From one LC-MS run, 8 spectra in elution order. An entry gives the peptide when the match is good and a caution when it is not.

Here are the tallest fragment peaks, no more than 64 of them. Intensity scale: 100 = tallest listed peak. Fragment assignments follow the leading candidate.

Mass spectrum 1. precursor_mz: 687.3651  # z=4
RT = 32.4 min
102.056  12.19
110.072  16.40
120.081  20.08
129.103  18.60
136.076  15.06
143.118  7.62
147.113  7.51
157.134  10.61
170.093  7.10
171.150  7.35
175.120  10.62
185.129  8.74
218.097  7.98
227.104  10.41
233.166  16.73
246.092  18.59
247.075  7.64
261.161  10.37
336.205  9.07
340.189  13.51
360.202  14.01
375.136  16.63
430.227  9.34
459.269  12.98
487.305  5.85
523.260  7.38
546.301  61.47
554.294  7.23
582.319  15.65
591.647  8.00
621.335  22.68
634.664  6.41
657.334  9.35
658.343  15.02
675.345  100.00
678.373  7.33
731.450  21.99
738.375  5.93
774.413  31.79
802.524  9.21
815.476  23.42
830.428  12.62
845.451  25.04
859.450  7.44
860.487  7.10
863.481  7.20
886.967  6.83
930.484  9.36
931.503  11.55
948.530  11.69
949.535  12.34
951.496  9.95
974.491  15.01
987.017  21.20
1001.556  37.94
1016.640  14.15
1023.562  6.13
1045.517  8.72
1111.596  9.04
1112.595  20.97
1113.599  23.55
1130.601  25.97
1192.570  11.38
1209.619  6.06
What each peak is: 175.12 is y1 +R; 360.20 is y3 +NA; 459.27 is y4 +V; 546.30 is y5 +S; 675.35 is y6 +E; 774.41 is y7 +V; 845.45 is y8 +A; 974.49 is y9 +E; 185.13 is b2 +AL; 859.45 is b8; 430.23 is b8++; 930.48 is b9 +A; 1045.52 is b10 +D; 523.26 is b10++; 1192.57 is b11 +F; 830.43 is b15++; 886.97 is b16++ +L; 591.65 is b16+++; 951.50 is b17++ +E; 634.66 is b17+++; 987.02 is b18++ +A; 658.34 is b18+++; 657.33 is y6-H2O; 157.13 is a2; 227.10 is internal PE; 340.19 is internal PEL; 582.32 is internal PELLE; 102.06 is immonium E; 110.07 is immonium H; 120.08 is immonium F
Call: ALIHTAHDADFKPELLEAVESVNAR, 0.99
Chemical formula: C121H192N34O39
Precursor error: +8.3 ppm
Explained intensity: 54%
Protein: UDP-glucose 6-dehydrogenase (ugd, Q72AT3)
Order taken from the database: A1-L2, I3-D8, K12-L15, N23-A24
Likely co-fragmented peptide: VVHLDKPFTYEPLGFGIK/3 at m/z 687.38, with 147.11 is y1; 336.21 is b3; 731.45 is y7; 860.49 is y8; 1023.56 is y9

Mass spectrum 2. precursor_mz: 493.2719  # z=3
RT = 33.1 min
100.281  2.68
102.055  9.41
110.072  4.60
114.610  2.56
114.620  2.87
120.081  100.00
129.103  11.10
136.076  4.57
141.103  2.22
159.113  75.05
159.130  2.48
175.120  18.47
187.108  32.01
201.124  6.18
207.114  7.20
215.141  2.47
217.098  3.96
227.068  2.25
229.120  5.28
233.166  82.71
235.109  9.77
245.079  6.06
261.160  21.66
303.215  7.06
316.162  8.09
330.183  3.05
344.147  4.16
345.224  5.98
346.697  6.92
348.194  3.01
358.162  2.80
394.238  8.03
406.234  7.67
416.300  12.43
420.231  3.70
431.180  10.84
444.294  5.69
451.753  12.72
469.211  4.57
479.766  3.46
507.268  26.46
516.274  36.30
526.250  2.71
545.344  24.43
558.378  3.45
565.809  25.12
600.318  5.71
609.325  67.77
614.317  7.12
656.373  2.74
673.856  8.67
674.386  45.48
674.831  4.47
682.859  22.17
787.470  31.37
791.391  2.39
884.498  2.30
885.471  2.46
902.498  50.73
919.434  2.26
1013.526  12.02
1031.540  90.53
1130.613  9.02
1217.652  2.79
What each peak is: 175.12 is y1 +R; 303.22 is y2 +K; 416.30 is y3 +L; 545.34 is y4 +E; 674.39 is y5 +E; 787.47 is y6 +L; 394.24 is y6++; 902.50 is y7 +D; 451.75 is y7++; 1031.54 is y8 +E; 516.27 is y8++; 1130.61 is y9 +V; 565.81 is y9++; 1217.65 is y10 +S; 609.33 is y10++; 682.86 is y11++ +F; 261.16 is b2 +LF; 348.19 is b3 +S; 656.37 is y5-H2O; 885.47 is y7-NH3; 1013.53 is y8-H2O; 507.27 is y8-H2O++; 600.32 is y10-H2O++; 673.86 is y11-H2O++; 330.18 is b3-H2O; 233.17 is a2; 159.11 is internal SV-CO; 187.11 is internal SV; 201.12 is internal VE-CO; 207.11 is internal FS-CO; 217.10 is internal FS-H2O; 227.07 is internal ED-H2O; 229.12 is internal VE; 235.11 is internal FS; 245.08 is internal ED; 344.15 is internal VED; 358.16 is internal EDL; 431.18 is internal SVED; 102.06 is immonium E; 120.08 is immonium F
Call: LFSVEDLEELKR, 0.99
Chemical formula: C66H108N16O22
Precursor error: +7.7 ppm
Explained intensity: 90%
Protein: Conserved archaeal protein (MMP0979, Q6LYL2)
Order taken from the database: none

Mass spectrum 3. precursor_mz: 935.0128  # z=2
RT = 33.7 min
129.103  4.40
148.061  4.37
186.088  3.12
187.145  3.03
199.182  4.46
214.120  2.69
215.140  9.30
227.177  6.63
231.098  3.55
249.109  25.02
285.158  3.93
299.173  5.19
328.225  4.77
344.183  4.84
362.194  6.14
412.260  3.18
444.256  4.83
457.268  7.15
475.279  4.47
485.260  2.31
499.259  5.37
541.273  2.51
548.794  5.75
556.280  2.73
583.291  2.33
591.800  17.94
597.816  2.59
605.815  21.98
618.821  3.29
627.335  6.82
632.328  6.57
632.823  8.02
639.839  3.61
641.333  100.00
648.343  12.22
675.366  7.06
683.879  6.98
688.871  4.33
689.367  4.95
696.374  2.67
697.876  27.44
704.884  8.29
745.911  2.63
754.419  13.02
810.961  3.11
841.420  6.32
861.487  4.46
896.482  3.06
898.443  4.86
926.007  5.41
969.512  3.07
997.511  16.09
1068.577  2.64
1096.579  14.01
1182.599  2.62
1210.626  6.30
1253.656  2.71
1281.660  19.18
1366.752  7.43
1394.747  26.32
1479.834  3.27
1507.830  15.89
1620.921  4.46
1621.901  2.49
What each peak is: 148.06 is y1 +E; 249.11 is y2 +T; 362.19 is y3 +L; 475.28 is y4 +L; 444.26 is b4; 841.42 is b8; 898.44 is b9 +G; 997.51 is b10 +V; 499.26 is b10++; 1096.58 is b11 +V; 548.79 is b11++; 1210.63 is b12 +N; 605.82 is b12++; 1281.66 is b13 +A; 641.33 is b13++; 1394.75 is b14 +I; 697.88 is b14++; 1507.83 is b15 +L; 754.42 is b15++; 1620.92 is b16 +L; 810.96 is b16++; 861.49 is b17++ +T; 231.10 is y2-H2O; 344.18 is y3-H2O; 457.27 is y4-H2O; 632.33 is b13-H2O++; 632.82 is b13-NH3++; 688.87 is b14-H2O++; 689.37 is b14-NH3++; 745.91 is b15-NH3++; 969.51 is a10; 1068.58 is a11; 1366.75 is a14; 1479.83 is a15; 926.01 is p-H2O++; 186.09 is internal GQ; 187.15 is internal LT-CO; 199.18 is internal IL-CO; 214.12 is internal VN; 215.14 is internal LT; 227.18 is internal IL; 285.16 is internal VNA; 299.17 is internal NAI; 328.23 is internal LLT; 412.26 is internal NAIL
Call: VTSRPGQDGVVNAILLTE, 0.99
Chemical formula: C80H137N23O28
Precursor error: +5.7 ppm
Explained intensity: 82%
Protein: Small ribosomal subunit protein eS8 (rps8e, P61300)
Order taken from the database: V1-R4, P5-D8

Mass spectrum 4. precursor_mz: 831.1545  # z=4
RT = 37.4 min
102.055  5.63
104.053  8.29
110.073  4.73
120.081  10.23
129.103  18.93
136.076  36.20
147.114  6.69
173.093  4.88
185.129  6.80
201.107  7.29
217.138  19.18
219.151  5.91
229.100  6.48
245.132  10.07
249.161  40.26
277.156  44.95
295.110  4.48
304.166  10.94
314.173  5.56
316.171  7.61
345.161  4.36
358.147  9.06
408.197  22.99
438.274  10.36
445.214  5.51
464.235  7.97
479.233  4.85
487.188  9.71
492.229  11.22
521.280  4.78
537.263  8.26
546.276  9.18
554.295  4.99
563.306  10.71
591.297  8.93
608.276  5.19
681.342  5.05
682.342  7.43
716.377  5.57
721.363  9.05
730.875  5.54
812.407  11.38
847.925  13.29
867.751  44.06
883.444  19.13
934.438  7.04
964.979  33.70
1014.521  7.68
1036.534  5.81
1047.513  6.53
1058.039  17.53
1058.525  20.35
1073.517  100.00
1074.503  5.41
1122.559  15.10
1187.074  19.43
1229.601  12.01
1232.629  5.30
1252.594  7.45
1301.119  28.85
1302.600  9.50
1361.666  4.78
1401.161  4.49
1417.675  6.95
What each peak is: 147.11 is y1 +K; 438.27 is y3 +YK; 682.34 is y5 +ED; 934.44 is y7 +HD; 1047.51 is y8 +L; 1232.63 is y10 +GK; 1361.67 is y11 +E; 681.34 is y11++; 730.88 is y12++ +V; 812.41 is y13++ +Y; 847.93 is y14++ +A; 883.44 is y15++ +A; 964.98 is y16++ +Y; 1014.52 is y17++ +V; 1058.04 is y18++ +S; 1122.56 is y19++ +E; 1187.07 is y20++ +E; 1252.59 is y21++ +M; 1301.12 is y22++ +P; 867.75 is y22+++; 1401.16 is y24++ +AE; 277.16 is b2 +LY; 408.20 is b3 +M; 521.28 is b4 +I; 721.36 is b6 +AE; 129.10 is y1-H2O; 249.16 is a2; 185.13 is internal IA; 201.11 is internal PM-CO; 217.14 is internal MI-CO; 229.10 is internal PM; 245.13 is internal MI; 295.11 is internal YM; 314.17 is internal IAE; 316.17 is internal MIA; 358.15 is internal EPM; 445.21 is internal MIAE; 479.23 is internal YMIA; 487.19 is internal EPME; 102.06 is immonium E; 104.05 is immonium M; 110.07 is immonium H; 136.08 is immonium Y
Call: LYMIAEPMEESVYAAYVEGKLHDEDYKK, 0.99
Chemical formula: C150H225N33O48S2
Precursor error: +8.1 ppm
Explained intensity: 68%
Protein: Elongation factor 2 (fusA, Q6LXI2)
Order taken from the database: L1-Y2, A5-E6, G19-K20, H22-D23, E24-D25, Y26-K27

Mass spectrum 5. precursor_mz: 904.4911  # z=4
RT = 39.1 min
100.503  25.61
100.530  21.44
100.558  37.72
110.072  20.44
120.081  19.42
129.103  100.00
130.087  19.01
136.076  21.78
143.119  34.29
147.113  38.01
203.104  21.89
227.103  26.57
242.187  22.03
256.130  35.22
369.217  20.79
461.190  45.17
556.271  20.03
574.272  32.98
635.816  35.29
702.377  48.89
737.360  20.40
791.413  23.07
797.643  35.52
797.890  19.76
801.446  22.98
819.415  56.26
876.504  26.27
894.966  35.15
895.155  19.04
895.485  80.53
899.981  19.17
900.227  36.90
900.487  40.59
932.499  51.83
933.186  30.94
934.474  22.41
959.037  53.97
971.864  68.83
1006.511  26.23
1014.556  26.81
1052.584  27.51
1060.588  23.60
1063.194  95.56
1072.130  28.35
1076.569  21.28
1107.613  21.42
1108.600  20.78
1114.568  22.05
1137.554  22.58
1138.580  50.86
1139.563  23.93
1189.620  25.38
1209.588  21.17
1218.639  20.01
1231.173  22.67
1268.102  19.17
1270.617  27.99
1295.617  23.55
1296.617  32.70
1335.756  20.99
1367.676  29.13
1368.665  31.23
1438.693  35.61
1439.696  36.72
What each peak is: 147.11 is y1 +K; 819.42 is y7; 932.50 is y8 +I; 1060.59 is y9 +K; 1189.62 is y10 +E; 894.97 is y16++; 959.04 is y17++ +K; 1072.13 is y19++ +II; 1107.61 is y20++ +A; 971.86 is y26+++; 1014.56 is y27+++ +K; 203.10 is b2 +TT; 461.19 is b4 +EE; 574.27 is b5 +L; 702.38 is b6 +K; 1270.62 is b11; 635.82 is b11++; 895.16 is b24+++; 129.10 is y1-H2O; 130.09 is y1-NH3; 556.27 is b5-H2O; 1138.58 is b10-NH3; 1006.51 is b18-NH3++; 899.98 is p-H2O++++; 900.23 is p-NH3++++; 227.10 is internal PE; 242.19 is internal LK
Call: TTEELKPENIDMAIIKDSGKLVEKISVDEIEK, 0.90
Chemical formula: C157H268N38O56S
Precursor error: +9.4 ppm
Explained intensity: 47%
Protein: Proteasome subunit alpha (psmA, Q6M0L9)
Order taken from the database: P7-D11, D17-V22, S26-E31

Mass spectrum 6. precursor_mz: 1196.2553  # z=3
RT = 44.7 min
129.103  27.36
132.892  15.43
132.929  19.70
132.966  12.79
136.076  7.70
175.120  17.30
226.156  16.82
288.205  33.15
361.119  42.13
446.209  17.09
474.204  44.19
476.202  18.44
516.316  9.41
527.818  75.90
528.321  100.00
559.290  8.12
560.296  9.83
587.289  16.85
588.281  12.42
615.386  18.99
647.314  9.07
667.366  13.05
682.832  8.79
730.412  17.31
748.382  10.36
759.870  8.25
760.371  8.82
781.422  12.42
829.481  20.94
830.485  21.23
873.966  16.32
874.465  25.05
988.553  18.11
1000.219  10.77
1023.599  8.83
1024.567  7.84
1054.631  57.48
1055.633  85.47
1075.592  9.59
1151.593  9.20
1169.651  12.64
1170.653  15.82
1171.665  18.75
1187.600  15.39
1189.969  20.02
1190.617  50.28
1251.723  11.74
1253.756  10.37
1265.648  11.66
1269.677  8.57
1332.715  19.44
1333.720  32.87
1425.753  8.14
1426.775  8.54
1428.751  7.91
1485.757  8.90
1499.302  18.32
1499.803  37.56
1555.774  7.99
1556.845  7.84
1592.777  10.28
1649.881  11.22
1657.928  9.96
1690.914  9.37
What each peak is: 748.38 is y13++; 647.31 is b11++; 682.83 is b12++ +A; 129.10 is y1-H2O; 587.29 is b5-H2O; 588.28 is b5-NH3; 759.87 is b14-H2O++; 760.37 is b14-NH3++; 136.08 is immonium Y
Call: AFRETLEDTMVAATLAQAGDYEGAKQILDESDK, 0.60

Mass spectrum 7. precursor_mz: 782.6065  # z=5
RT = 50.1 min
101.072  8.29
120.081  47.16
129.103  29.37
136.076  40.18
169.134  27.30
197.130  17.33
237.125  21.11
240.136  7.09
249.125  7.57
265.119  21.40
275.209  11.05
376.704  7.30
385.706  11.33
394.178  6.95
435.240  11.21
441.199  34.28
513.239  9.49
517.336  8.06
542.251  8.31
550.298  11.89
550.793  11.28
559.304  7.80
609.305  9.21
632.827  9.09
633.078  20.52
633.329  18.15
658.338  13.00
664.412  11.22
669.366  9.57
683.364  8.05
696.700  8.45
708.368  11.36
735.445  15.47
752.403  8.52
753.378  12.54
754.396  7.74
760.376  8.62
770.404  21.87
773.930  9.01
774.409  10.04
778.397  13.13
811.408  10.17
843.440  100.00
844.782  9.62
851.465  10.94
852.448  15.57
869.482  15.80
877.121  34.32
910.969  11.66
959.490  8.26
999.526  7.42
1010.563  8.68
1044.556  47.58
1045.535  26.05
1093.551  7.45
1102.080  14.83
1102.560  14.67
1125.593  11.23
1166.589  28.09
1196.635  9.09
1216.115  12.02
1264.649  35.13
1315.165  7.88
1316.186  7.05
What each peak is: 275.21 is y2 +KK; 517.34 is y4 +LE; 664.41 is y5 +F; 735.45 is y6 +A; 1010.56 is y8 +FQ; 1125.59 is y9 +D; 1196.64 is y10 +A; 910.97 is y15++; 1044.56 is y18++ +PAV; 696.70 is y18+++; 1166.59 is y20++ +ED; 1216.12 is y21++ +V; 1264.65 is y22++ +P; 843.44 is y22+++; 1315.17 is y23++ +T; 877.12 is y23+++; 708.37 is y31^5; 770.40 is b7; 385.71 is b7++; 869.48 is b8 +V; 435.24 is b8++; 559.30 is b10++ +FT; 129.10 is y1-H2O; 1093.55 is y19-NH3++; 240.14 is b2-NH3; 752.40 is b7-H2O; 753.38 is b7-NH3; 376.70 is b7-H2O++; 851.47 is b8-H2O; 852.45 is b8-NH3; 999.53 is b9-NH3; 550.30 is b10-H2O++; 550.79 is b10-NH3++; 101.07 is a1; 169.13 is internal PV-CO; 197.13 is internal PV; 237.13 is internal TY-CO; 249.13 is internal FT; 265.12 is internal TY; 441.20 is internal PVED; 513.24 is internal FTYT; 120.08 is immonium F; 136.08 is immonium Y
Call: QKDPSTLVFTYTPVEDPAVYKDAFADFQAFLEKK, 0.90
Chemical formula: C183H270N40O55
Precursor error: +10.2 ppm
Explained intensity: 77%
Protein: Phosphonate ABC transporter, periplasmic phosphonate-binding protein, putative (DVU_1937, Q72AQ5)
Order taken from the database: Q1-D3, P4-L7, F9-T10, E15-D16, P17-V19, Y20-F24, F27-Q28, L31-E32

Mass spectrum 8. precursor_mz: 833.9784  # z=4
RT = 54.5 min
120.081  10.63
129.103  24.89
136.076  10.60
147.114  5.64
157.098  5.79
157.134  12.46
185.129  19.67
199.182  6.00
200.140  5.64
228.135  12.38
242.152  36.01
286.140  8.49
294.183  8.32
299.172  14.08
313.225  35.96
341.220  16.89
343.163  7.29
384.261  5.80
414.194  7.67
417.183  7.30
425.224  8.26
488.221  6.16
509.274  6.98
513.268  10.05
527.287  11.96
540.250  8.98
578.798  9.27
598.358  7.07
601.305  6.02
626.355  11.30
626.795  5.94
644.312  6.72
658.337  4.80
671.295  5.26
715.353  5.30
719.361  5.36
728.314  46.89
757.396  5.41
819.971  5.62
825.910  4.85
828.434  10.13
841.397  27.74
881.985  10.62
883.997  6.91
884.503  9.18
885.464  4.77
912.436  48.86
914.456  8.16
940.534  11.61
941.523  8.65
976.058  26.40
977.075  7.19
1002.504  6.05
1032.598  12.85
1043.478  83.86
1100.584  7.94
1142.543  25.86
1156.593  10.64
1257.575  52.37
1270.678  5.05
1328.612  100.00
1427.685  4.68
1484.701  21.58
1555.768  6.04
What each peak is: 819.97 is y15++; 884.00 is y16++ +Q; 940.53 is y17++ +I; 976.06 is y18++ +A; 1032.60 is y19++ +I; 914.46 is b8; 1156.59 is b10 +LE; 578.80 is b10++; 884.50 is y16++ M+1
Call: TREGLDELLELIAIQAEILELKANPDKAAR, 0.60
Likely co-fragmented peptide: IAGVADVMALGMDMFK/2 at m/z 834.92, with 147.11 is y1; 185.13 is b2; 242.15 is b3; 294.18 is y2; 341.22 is b4; 425.22 is y3; 527.29 is b6; 540.25 is y4; 626.36 is b7; 671.30 is y5; 728.31 is y6; 757.40 is b8; 828.43 is b9; 841.40 is y7; 912.44 is y8; 941.52 is b10; 1043.48 is y9; 1142.54 is y10; 1257.58 is y11; 1328.61 is y12; 1427.69 is y13; 1484.70 is y14

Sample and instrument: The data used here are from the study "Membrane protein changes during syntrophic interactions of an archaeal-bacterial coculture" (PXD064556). Species in the dataset: Nitratidesulfovibrio vulgaris str. Hildenborough and Methanococcus maripaludis S2. Sample details: material: whole cells; medium: CCMA medium, anaerobic, 37 °C; time: stationary phase. Digestion of the proteins employed trypsin. The peptide ions were fragmented by HCD; the mass spectrometer was Orbitrap Exploris 480.